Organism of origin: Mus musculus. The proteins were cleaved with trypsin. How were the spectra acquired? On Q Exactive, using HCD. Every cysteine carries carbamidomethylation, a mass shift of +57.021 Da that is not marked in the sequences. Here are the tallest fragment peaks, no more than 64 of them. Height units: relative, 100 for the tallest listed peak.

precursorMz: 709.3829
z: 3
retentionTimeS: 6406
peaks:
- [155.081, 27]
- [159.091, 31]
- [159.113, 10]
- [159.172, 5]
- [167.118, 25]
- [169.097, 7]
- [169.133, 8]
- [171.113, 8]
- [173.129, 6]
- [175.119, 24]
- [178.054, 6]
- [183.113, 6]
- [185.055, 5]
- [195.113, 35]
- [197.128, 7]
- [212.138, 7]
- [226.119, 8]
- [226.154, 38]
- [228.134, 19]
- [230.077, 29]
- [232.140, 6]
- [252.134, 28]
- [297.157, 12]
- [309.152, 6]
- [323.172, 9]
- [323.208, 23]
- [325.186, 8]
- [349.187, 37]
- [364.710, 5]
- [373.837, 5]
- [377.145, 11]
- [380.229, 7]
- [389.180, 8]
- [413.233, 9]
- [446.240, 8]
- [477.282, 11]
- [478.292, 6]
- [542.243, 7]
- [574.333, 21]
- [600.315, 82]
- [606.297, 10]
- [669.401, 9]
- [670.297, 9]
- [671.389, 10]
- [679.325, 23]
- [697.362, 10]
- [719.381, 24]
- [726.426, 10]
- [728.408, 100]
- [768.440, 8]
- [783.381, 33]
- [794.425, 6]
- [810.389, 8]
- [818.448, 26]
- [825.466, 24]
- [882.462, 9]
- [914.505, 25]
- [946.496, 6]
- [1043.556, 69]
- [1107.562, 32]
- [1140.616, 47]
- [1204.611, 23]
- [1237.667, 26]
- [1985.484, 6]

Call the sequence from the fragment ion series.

The precursor at m/z 709.3829, charge 3+, has a neutral mass of 2125.127 Da.

y series read C-terminus first; origin at water plus a proton (19.018):
y1 175.119: +156.101 = R
y2 232.140: +57.021 = G
y4 542.243: +310.103 = a gap that fits M(+15.99) + Y (order open)
y5 670.297: +128.054 = Q
y6 783.381: +113.084 = L/I
y7 882.462: +99.081 = V
y9 1107.562: +225.100 = a gap that fits P + Q (order open)
y10 1204.611: +97.049 = P
Difference between MH+ and the last y ion: 921.52 = a gap, left open

In the b series, reading runs from the N-terminus and begins at a proton (1.007):
b2 226.154: +225.147 = a gap that fits K + P (order open)
b3 323.208: +97.054 = P
b4 380.229: +57.021 = G
b5 477.282: +97.053 = P
b6 574.333: +97.051 = P
b7 671.389: +97.056 = P
b8 728.408: +57.019 = G
b9 825.466: +97.058 = P

From b 825.466, y 1204.611 and the neutral mass: 97.06 = P

Result: <gap 225.147>PGPPPGPPP<gap 225.100>VLQ<gap 310.103>GR, incomplete where a mass is shown. Each L may be isoleucine.

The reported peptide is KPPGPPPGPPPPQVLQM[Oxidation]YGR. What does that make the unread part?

225.147: KP, 225.148 by calculation
225.100: PQ, 225.111 by calculation
310.103: M[Oxidation]Y, 310.099 by calculation
The whole peptide comes to 2125.114 Da, against 2125.127 measured.

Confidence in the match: 95%
Labelled peaks: 175.119 y1 | 232.140 y2 | 542.243 y4 | 670.297 y5 | 783.381 y6 | 882.462 y7 | 1107.562 y9 | 1204.611 y10 | 226.154 b2 | 323.208 b3 | 380.229 b4 | 477.282 b5 | 574.333 b6 | 671.389 b7 | 728.408 b8 | 364.710 b8^2 | 825.466 b9 | 413.233 b9^2 | 606.297 y5-CH4SO | 719.381 y6-CH4SO | 818.448 y7-CH4SO | 1043.556 y9-CH4SO | 1140.616 y10-CH4SO | 1237.667 y11-CH4SO | 252.134 PPG internal | 323.172 PPQ internal | 325.186 PQV internal | 349.187 PPGP internal | 446.240 PPGPP internal